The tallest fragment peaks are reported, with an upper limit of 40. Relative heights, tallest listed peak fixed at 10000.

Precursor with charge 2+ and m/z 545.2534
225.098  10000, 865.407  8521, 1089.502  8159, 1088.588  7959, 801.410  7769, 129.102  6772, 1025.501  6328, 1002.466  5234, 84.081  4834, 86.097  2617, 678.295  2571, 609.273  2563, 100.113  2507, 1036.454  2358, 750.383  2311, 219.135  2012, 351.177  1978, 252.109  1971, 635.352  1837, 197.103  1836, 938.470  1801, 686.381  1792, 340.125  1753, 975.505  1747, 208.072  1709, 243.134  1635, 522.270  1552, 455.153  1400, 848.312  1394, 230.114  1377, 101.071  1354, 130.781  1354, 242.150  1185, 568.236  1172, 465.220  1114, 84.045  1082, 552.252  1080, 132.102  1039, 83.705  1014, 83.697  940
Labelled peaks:
m/z 522.27: y4+
m/z 635.35: y5+
m/z 750.38: y6+
m/z 865.41: y7+
m/z 1002.47: y8+
m/z 225.10: b2+
m/z 340.13: b3+
m/z 455.15: b4+
m/z 568.24: b5+
m/z 686.38: y6-CH4SO+
m/z 801.41: y7-CH4SO+
m/z 938.47: y8-CH4SO+
m/z 197.10: a2+
m/z 1089.50: parent+
m/z 86.10: immonium L/I
Candidate sequences:
1. SHDDIVTRM[+15.9949] (99%)
Modifications: oxidation on M9; Theoretical neutral mass: 1088.4921 Da; Mass error: +0.2 ppm; Share of listed intensity explained: 49%; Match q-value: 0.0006; From protein: Histone acetyltransferase KAT5 (KAT5, Q92993); Protein positions: 221-229

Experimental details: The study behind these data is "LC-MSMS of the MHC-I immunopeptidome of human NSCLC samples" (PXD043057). The sample derives from Homo sapiens. The sample: material: lung tumor tissue; clinical group: non-small cell lung carcinoma; extract: MHC class I immunoprecipitation (W6/32), eluted peptides. The spectra come from peptides that were not subjected to protease digestion. Analysis was carried out on orbitrap.